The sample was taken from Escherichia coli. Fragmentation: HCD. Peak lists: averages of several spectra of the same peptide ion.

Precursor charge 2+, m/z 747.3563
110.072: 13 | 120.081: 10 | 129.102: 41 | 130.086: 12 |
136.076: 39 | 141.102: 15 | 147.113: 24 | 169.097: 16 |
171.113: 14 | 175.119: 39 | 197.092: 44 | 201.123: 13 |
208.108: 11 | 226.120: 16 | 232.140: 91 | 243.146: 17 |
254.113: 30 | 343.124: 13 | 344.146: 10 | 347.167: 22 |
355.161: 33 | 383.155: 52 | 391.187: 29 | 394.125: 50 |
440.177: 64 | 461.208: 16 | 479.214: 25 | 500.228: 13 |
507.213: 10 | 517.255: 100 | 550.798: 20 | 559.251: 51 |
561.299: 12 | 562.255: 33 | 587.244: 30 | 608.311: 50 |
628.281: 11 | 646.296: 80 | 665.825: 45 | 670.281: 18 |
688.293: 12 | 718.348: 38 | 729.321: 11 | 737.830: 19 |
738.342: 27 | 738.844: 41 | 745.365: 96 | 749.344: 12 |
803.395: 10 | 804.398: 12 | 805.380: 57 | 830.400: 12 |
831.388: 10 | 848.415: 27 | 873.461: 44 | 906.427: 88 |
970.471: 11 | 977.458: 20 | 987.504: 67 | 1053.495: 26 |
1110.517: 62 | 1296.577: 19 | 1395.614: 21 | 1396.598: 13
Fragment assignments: Y immonium = 136.076; y1 = 175.119; int(NK) = 243.146; int(N[Deamidated]DI) = 344.146; b3 = 394.125; a4 = 479.214; y4-NH3 = 500.228; b4 = 507.213; y4 = 517.255; y9(2+) = 550.798; y10(2+) = 608.311; y5-H2O = 628.281; y5 = 646.296; y11(2+) = 665.825; precursor-NH3(2+) = 738.844; y6 = 745.365; b6 = 749.344; b7-H2O = 830.400; b7-NH3 = 831.388; b7 = 848.415; y7 = 873.461; y8-NH3 = 970.471; b8 = 977.458; y8 = 987.504
Best candidate: YN[Deamidated]DINKVEPMNR
Assignment confidence: confident, 99%
Theoretical neutral mass: 1492.6980 Da | Intensity explained: 43% | Bonds covered: 9 of 11 | Organism: Escherichia coli